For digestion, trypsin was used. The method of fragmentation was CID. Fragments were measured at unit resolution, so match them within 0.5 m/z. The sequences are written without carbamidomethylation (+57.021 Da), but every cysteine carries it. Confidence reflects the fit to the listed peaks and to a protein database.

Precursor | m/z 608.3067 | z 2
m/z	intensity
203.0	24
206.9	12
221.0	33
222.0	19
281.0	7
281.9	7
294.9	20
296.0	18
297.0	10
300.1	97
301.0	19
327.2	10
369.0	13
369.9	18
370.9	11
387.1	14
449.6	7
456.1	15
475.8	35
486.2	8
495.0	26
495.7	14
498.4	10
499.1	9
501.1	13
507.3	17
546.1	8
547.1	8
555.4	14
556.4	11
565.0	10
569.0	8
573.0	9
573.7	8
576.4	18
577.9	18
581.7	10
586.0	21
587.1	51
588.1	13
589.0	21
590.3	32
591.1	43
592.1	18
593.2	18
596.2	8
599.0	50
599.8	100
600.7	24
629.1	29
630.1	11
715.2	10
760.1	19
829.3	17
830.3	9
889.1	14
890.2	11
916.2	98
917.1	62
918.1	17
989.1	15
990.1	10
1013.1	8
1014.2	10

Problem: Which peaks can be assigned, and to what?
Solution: {"b8": 916.2, "y3": 300.1, "b8 isotope": 917.1, "b5": 587.1, "parent-H2O 2+": 599.0, "y6": 629.1, "y2": 203.0, "y7": 760.1, "b7": 829.3, "b4": 456.1, "y4": 387.1, "y8": 889.1, "y4-H2O": 369.0, "b5 isotope": 588.1, "y5": 501.1, "y6 isotope": 630.1, "b6": 715.2, "b3": 327.2, "b7 isotope": 830.3, "b5-H2O": 569.0, "y3-H2O": 281.9, "b8-H2O 2+": 449.6}

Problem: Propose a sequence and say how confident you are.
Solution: KVVEMQNSPPS
Estimated probability: 99%
Next best: none close

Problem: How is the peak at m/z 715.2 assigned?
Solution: m/z 715.2 corresponds to b6, i.e. the first 6 residues (KVVEMQ), charge 1+.

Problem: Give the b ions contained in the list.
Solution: b3, b4, b5, b6, b7 and b8.

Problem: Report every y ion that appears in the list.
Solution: y2, y3, y4, y5, y6, y7 and y8.